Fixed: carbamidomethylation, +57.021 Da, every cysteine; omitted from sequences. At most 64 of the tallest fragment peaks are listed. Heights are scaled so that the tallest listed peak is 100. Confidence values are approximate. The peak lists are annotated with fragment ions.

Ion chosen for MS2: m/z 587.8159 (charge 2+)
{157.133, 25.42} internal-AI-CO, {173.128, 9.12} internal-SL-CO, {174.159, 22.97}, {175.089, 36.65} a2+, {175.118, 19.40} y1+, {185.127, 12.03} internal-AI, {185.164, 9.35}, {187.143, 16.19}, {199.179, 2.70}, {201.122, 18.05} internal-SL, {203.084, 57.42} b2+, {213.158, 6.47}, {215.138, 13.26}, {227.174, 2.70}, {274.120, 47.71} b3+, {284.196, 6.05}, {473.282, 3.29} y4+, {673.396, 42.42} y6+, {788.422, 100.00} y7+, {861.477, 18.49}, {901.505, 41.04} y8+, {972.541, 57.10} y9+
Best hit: AMAIDSLQVAR
Confidence: 98%
Modified residues: none
Formula: C49H87N15O16S
Theoretical neutral mass: 1173.6176 Da
Mass error: -0.3 ppm
Intensity explained: 83%
Backbone bonds with an ion: 6 of 10
Observed mass: 1173.617 Da

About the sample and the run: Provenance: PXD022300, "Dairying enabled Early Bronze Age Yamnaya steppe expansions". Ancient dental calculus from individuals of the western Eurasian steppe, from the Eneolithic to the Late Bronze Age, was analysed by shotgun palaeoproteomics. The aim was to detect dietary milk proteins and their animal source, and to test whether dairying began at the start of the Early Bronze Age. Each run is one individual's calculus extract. Sample conditions: organism: Homo sapiens; material: dental calculus (ancient). enzyme=trypsin. For these measurements the instrument was Q Exactive HF.